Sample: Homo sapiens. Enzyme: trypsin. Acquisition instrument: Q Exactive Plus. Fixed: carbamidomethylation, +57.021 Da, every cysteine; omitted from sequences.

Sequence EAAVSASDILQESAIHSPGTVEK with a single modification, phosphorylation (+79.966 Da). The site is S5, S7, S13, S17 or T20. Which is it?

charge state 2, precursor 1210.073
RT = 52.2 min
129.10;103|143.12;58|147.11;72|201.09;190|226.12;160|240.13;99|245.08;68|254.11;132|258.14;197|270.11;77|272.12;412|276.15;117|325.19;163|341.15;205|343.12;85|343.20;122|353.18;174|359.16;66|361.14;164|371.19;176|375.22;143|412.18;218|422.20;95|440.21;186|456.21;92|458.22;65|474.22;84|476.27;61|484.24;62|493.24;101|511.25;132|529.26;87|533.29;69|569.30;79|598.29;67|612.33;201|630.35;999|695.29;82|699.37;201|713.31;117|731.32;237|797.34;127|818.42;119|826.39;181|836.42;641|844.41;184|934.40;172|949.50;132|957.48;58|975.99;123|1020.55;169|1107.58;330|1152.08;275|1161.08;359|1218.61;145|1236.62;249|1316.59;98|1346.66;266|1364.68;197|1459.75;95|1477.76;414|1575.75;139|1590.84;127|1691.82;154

The site of modification is S17; the peptide is EAAVSASDILQESAIHS[Phospho]PGTVEK. What is seen for y4 at 476.27, y5 at 533.29 and y6 at 630.35 fits S17 and does not fit T20. y7 at 797.34 and y8 at 934.40: consistent with S17, not with S13. b8 at 731.32, b9 at 844.41 and y8 at 934.40: consistent with S17, not with S7.

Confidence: 0.99
Matched peaks:
630.35  y6
836.42  y8-H3PO4
1477.76  y14-H3PO4
272.12  b3
1161.08  parent-H3PO4 2+
1107.58  y11-H3PO4
1236.62  y12-H3PO4
731.32  b8
612.33  y6-H2O
699.37  y7-H3PO4
258.14  y2-H2O
1364.68  y13-H3PO4
201.09  b2
440.21  b5-H2O
844.41  b9
826.39  b9-H2O
371.19  b4
353.18  b4-H2O
934.40  y8
1020.55  y10-H3PO4
361.14  int(SASD)
1691.82  b17-H3PO4
375.22  y3
1575.75  y14
949.50  y9-H3PO4
511.25  b6-H2O
254.11  b3-H2O
797.34  y7
1590.84  y15-H3PO4
975.99  y19-H3PO4 2+
343.20  a4
713.31  b8-H2O
276.15  y2
129.10  y1-H2O
1316.59  y12-H2O
529.26  b6
147.11  y1
533.29  y5
598.29  b7-H2O
458.22  b5
484.24  int(PGTVE)
476.27  y4
957.48  b10